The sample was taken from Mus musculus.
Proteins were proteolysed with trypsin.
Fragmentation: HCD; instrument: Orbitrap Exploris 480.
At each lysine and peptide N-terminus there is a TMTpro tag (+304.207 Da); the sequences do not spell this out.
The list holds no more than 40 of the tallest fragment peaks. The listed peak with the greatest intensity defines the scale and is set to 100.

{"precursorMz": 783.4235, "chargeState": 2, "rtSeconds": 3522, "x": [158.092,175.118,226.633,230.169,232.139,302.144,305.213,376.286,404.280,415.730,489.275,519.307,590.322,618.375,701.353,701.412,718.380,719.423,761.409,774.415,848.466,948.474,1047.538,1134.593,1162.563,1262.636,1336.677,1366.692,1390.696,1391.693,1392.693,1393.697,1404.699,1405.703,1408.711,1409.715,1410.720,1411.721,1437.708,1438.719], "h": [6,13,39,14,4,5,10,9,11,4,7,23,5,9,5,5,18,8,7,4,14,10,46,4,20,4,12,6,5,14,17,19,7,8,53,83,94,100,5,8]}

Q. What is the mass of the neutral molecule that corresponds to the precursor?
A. The calculation (m/z − 1.00728) × 2 returns 1564.832 Da.

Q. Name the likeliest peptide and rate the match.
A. VDVTEQTGLSGR, probability 99%

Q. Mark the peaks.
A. 1047.538 is y(10); 519.307 is b(2); 1162.563 is y(11); 718.380 is y(7); 848.466 is b(5); 175.118 is y(1); 404.280 is b(1); 948.474 is y(9); 305.213 is whole tag; 618.375 is b(3); 376.286 is a(1); 719.423 is b(4); 489.275 is y(5); 158.092 is y(1)-NH3; 302.144 is y(3)-NH3; 590.322 is y(6); 701.353 is y(7)-NH3; 701.412 is b(4)-H2O; 232.139 is y(2); 774.415 is parent-H2O²⁺; 1134.593 is b(8)

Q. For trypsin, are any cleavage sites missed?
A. It has none.